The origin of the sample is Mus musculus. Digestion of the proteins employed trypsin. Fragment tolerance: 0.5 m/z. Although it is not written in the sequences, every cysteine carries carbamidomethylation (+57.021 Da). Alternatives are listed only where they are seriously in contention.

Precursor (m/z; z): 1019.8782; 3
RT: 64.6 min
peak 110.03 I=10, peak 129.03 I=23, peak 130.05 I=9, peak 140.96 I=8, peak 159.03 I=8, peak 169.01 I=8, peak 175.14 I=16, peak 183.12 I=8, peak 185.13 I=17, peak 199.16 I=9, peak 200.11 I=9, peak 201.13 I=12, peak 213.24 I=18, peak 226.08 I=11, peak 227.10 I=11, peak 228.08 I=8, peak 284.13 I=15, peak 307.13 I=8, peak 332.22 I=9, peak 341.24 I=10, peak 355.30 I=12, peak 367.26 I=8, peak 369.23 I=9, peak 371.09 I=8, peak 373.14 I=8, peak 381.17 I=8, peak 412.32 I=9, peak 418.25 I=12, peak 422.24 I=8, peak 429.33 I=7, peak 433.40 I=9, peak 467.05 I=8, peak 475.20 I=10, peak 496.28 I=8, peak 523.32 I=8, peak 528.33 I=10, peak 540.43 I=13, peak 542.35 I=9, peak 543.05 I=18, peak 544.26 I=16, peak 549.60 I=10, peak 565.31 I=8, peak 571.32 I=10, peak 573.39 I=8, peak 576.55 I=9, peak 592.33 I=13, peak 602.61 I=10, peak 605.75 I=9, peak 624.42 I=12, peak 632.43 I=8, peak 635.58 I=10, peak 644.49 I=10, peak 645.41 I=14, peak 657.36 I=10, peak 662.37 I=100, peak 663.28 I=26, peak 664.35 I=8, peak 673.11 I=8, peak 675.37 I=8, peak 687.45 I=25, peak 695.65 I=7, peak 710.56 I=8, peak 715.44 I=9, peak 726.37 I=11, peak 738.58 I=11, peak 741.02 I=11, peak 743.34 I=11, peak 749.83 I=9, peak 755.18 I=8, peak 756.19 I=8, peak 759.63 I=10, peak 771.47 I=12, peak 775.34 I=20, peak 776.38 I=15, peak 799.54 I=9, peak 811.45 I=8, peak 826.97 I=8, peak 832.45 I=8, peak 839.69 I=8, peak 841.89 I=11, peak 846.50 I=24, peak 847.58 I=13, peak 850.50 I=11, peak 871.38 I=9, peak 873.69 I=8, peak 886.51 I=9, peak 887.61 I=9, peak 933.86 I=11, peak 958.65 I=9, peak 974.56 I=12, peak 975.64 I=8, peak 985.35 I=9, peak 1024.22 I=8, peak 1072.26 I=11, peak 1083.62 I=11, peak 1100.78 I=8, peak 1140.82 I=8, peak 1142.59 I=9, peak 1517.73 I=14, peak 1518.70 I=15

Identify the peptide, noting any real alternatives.
  VLAQKFPEGLVTGSLPASCQQALPFGSVR - near certain

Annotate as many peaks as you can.
y1: 175.14
a2: 185.13
b2: 213.24
b3: 284.13
b4: 412.32
y4: 418.25
b5-NH3: 523.32
b5: 540.43
b10++: 542.35
y5: 565.31
y6: 662.37
y6 isotope: 663.28
y12++: 675.37
b6: 687.45
y14++: 759.63
y7: 775.34
y8: 846.50
y8 isotope: 847.58
y9: 974.56
y9 isotope: 975.64
b10: 1083.62
b22++: 1142.59
y14: 1517.73
y14 isotope: 1518.70

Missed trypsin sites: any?
1 (after K5).

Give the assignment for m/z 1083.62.
m/z 1083.62 is b10: the first 10 residues (VLAQKFPEGL), charge 1+.